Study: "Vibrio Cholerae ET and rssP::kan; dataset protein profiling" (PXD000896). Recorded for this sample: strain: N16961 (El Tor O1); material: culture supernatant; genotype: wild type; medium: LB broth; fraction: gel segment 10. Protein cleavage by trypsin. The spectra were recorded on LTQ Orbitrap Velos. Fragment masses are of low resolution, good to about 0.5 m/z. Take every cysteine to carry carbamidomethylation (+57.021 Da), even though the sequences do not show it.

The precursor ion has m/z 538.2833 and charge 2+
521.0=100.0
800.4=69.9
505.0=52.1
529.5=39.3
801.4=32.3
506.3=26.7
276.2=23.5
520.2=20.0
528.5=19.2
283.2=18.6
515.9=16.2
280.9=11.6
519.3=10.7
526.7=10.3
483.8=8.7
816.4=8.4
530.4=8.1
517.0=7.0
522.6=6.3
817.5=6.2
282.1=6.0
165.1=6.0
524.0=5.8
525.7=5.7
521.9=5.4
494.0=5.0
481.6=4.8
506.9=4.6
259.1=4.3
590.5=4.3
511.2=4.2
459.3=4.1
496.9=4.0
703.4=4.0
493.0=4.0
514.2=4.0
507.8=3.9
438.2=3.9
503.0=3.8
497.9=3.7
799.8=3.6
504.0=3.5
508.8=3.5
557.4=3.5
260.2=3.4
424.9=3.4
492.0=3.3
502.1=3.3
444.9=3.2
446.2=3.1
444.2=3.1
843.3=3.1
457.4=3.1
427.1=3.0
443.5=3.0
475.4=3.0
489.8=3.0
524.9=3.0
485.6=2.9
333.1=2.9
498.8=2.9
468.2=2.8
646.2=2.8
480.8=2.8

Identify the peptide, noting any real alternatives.
M[Oxidation]QPALWVSK 0.95

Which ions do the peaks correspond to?
333.1 y3; 519.3 y4; 703.4 y6; 800.4 y7; 276.2 b2; 444.2 b4; 557.4 b5; 259.1 b2-NH3; 427.1 b4-NH3; 529.5 parent-H2O++; 801.4 y7 13C

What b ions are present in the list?
b2, b4 and b5.

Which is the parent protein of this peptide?
Flagellar basal-body rod protein FlgG (BC353_00865, A0A395U7G1), residues 1 to 9 (shared; other genes: 2).

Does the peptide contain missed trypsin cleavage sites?
None.

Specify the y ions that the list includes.
y3, y4, y6 and y7.